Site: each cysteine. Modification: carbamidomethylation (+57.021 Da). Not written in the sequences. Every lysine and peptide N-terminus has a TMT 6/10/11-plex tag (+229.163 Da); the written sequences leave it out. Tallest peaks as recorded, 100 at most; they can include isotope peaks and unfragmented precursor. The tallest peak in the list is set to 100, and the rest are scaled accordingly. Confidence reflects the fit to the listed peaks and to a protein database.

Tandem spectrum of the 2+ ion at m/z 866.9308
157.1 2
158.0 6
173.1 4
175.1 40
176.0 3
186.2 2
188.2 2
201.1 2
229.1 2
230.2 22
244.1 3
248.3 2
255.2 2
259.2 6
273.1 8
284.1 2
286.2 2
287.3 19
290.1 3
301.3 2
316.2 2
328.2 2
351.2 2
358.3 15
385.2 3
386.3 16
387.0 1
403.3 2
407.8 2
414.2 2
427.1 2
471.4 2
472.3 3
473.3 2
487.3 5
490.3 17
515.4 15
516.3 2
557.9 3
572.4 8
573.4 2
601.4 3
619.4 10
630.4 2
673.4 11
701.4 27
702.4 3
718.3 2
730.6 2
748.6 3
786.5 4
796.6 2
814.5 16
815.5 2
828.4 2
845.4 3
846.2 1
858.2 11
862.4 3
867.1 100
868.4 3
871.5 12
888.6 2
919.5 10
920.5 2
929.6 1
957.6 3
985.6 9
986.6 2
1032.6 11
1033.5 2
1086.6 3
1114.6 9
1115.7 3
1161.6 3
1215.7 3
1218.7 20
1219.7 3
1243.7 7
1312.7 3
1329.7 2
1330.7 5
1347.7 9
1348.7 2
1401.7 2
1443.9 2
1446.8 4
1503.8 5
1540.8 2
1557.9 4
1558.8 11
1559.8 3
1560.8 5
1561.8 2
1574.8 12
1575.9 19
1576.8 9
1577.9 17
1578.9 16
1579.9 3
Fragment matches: 175.1 [y1 +R], 290.1 [y2 +D], 403.3 [y3 +L], 490.3 [y4 +S], 619.4 [y5 +E], 862.4 [y7 +NE], 919.5 [y8 +G], 1032.6 [y9 +L], 1161.6 [y10 +E], 1218.7 [y11 +G], 1347.7 [y12 +E], 1446.8 [y13 +V], 287.3 [b1 +G], 386.3 [b2 +V], 515.4 [b3 +E], 572.4 [b4 +G], 701.4 [b5 +E], 814.5 [b6 +L], 871.5 [b7 +G], 985.6 [b8 +N], 1114.6 [b9 +E], 1243.7 [b10 +E], 1330.7 [b11 +S], 1443.9 [b12 +L], 1558.8 [b13 +D], 273.1 [y2-NH3], 472.3 [y4-H2O], 601.4 [y5-H2O], 845.4 [y7-NH3], 1329.7 [y12-H2O], 796.6 [b6-H2O], 1312.7 [b11-H2O], 1540.8 [b13-H2O], 259.2 [a1], 358.3 [a2], 487.3 [a3], 673.4 [a5], 786.5 [a6], 957.6 [a8], 1086.6 [a9], 1215.7 [a10], 858.2 [precursor-H2O²⁺], 516.3 [b3+i], 573.4 [b4+i], 702.4 [b5+i], 815.5 [b6+i], 846.2 [y7-NH3+i], 920.5 [y8+i], 986.6 [b8+i], 1033.5 [y9+i], 1115.7 [b9+i], 1219.7 [y11+i], 1348.7 [y12+i], 1559.8 [b13+i]
What it could be:
1. GVEGELGNEESLDR | 99%
Modified residues: only the fixed ones
Precursor mass error: -0.4 ppm
Bond coverage: 13 of 13
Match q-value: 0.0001
Protein: A-kinase anchor protein 1, mitochondrial (AKAP1, Q92667)
Position in protein: 299-312
Species: Homo sapiens
Order taken from the database: none

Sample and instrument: Sample source (organism): Homo sapiens. The sample was digested using trypsin. MS/MS on Orbitrap Fusion, fragmentation by HCD. Low-resolution MS/MS; allow 0.5 m/z on fragment masses.